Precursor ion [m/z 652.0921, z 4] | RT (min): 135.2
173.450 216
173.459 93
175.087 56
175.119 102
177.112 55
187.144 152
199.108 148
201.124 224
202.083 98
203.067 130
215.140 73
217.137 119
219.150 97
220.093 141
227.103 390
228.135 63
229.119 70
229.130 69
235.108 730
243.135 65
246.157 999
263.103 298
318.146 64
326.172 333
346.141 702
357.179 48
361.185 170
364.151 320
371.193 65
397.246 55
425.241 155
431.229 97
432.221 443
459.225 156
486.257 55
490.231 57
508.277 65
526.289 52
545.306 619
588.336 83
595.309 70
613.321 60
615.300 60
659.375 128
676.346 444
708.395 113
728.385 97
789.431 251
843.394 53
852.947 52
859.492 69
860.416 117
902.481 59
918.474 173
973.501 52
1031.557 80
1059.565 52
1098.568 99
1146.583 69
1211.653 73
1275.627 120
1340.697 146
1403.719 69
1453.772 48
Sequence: DFTIPEVVTSIKEDIELMLADAR
Certainty: 0.99
PTMs: none | Elemental formula: C115H189N27O39S | Error: +1.4 ppm | Share of listed intensity explained: 74% | Taxon: Fusobacterium nucleatum
Peak identities:
175.12  y1
246.16  y2
361.19  y3
432.22  y4
545.31  y5
676.35  y6
789.43  y7
918.47  y8
1031.56  y9
1146.58  y10
1275.63  y11
1403.72  y12
852.95  y15 2+
902.48  y16 2+
263.10  b2
364.15  b3
229.13  y2-NH3
346.14  b3-H2O
459.23  b4-H2O
235.11  a2
187.14  internal TI-CO
199.11  internal PE-CO
201.12  internal VT
215.14  internal TI
227.10  internal PE
229.12  internal EV
243.14  internal IE
326.17  internal PEV
371.19  internal LADA
425.24  internal PEVV
486.26  internal IKED
526.29  internal PEVVT
613.32  internal PEVVTS

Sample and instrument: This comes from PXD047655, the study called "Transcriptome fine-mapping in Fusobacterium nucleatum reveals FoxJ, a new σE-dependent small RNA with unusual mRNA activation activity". The sample comes from Fusobacterium nucleatum subsp. nucleatum ATCC 23726. Sample conditions: strain: ATCC 23726; material: cells; genome: NZ_CP028109.1. enzyme=trypsin. For these measurements the instrument was Orbitrap Fusion and fragmentation was done by HCD.